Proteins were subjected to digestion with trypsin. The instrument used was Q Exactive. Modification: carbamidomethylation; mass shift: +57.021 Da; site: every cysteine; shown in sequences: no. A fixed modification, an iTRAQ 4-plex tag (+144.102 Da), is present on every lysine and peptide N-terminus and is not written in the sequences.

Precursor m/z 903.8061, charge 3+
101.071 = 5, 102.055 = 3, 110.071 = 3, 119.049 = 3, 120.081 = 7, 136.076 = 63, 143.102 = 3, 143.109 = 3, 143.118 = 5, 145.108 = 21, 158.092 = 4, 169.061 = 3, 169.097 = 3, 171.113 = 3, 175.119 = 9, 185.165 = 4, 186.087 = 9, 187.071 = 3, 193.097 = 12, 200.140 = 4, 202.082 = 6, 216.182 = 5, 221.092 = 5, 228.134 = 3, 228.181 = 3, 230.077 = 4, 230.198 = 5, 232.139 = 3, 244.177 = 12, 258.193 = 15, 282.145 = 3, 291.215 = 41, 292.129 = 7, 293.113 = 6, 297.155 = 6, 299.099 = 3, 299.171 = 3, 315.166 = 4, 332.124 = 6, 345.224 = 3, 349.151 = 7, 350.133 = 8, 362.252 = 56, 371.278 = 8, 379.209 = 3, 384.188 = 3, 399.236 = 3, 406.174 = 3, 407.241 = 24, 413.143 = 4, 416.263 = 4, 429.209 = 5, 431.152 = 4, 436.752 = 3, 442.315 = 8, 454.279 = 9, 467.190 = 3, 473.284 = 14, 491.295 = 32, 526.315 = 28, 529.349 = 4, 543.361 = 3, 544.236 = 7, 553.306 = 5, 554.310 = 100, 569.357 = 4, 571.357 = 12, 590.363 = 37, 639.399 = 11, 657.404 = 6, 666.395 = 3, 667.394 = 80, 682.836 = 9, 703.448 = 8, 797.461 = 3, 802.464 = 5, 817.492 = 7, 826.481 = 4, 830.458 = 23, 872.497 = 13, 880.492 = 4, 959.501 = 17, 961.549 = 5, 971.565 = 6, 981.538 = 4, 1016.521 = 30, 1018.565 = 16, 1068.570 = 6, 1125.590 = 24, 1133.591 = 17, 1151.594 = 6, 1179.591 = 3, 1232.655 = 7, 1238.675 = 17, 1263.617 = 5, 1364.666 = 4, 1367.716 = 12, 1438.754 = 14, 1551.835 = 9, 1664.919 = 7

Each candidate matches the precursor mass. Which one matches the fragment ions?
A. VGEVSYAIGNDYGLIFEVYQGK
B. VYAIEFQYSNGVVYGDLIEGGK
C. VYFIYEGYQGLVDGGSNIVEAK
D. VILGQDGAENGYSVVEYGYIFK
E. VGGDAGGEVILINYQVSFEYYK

Candidate C.

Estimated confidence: near certain
Matched peaks: 101.071 (imm. Q) | 102.055 (imm. E) | 120.081 (imm. F) | 136.076 (imm. Y) | 143.118 (int. GL-28) | 145.108 (cleaved tag) | 158.092 (int. QG-28) | 169.061 (int. EG-18) | 171.113 (int. GL) | 186.087 (int. QG) | 187.071 (int. EG) | 193.097 (int. GY-28) | 200.140 (int. NI-28) | 202.082 (int. SN) | 216.182 (a1) | 221.092 (int. GY) | 228.134 (int. NI) | 230.077 (int. DGG) | 244.177 (b1) | 291.215 (y1) | 292.129 (int. YQ) | 293.113 (int. YE) | 297.155 (int. SNI-18) | 299.171 (int. QGL) | 315.166 (int. SNI) | 332.124 (int. YEG-18) | 345.224 (y2-17) | 349.151 (int. GYQ) | 350.133 (int. YEG) | 362.252 (y2) | 406.174 (int. GYQG) | 407.241 (b2) | 473.284 (y3-18) | 491.295 (y3) | 526.315 (a3) | 554.310 (b3) | 590.363 (y4) | 639.399 (a4) | 667.394 (b4) | 703.448 (y5) | 802.464 (a5) | 817.492 (y6) | 830.458 (b5) | 959.501 (b6) | 961.549 (y8) | 1016.521 (b7) | 1018.565 (y9) | 1133.591 (y10) | 1151.594 (a8) | 1179.591 (b8) | 1232.655 (y11) | 1364.666 (b10)